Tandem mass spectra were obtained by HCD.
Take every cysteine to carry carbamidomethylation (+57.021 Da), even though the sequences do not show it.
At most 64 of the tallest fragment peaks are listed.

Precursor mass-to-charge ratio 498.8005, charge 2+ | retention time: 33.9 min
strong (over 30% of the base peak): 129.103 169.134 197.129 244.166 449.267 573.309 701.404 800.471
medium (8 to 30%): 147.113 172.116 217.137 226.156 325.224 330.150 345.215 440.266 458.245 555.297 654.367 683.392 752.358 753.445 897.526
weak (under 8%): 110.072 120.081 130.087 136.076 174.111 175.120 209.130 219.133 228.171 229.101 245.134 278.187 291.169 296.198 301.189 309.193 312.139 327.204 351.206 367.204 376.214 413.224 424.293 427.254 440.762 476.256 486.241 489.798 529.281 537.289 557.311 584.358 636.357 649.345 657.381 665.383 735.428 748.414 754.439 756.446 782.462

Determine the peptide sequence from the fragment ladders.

In neutral form, the 2+ precursor at m/z 498.8005 has a mass of 995.586 Da.

y series, reading in from the C-terminus, initial value water plus a proton (19.018):
y1 147.113: +128.095 = K
y2 244.166: +97.053 = P
y3 345.215: +101.049 = T
y4 476.256: +131.041 = M
y5 573.309: +97.053 = P
y6 701.404: +128.095 = K
y7 800.471: +99.067 = V
y8 897.526: +97.055 = P
From the last y ion to the intact peptide (MH+): 99.07 = V

From the N-terminus, the b series, with one proton (1.007) as its origin:
b2 197.129: +196.122 = a mass that would fit P + V
b3 296.198: +99.069 = V
b4 424.293: +128.095 = K

matched_peptide = VPVKPMTPK; calculated_mass = 995.584 Da.

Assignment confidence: confident, 99%
Ion assignments:
147.113 → y(1)
244.166 → y(2)
345.215 → y(3)
476.256 → y(4)
573.309 → y(5)
701.404 → y(6)
351.206 → y(6)²⁺
800.471 → y(7)
897.526 → y(8)
449.267 → y(8)²⁺
197.129 → b(2)
296.198 → b(3)
424.293 → b(4)
129.103 → y(1)-H2O
130.087 → y(1)-NH3
226.156 → y(2)-H2O
327.204 → y(3)-H2O
458.245 → y(4)-H2O
555.297 → y(5)-H2O
683.392 → y(6)-H2O
782.462 → y(7)-H2O
440.266 → y(8)-H2O²⁺
278.187 → b(3)-H2O
735.428 → b(7)-H2O
169.134 → a(2)
489.798 → precursor-H2O²⁺
228.171 → int VK
229.101 → int PM
312.139 → int PMT-H2O
325.224 → int PVK
330.150 → int PMT
654.367 → int PVKPMT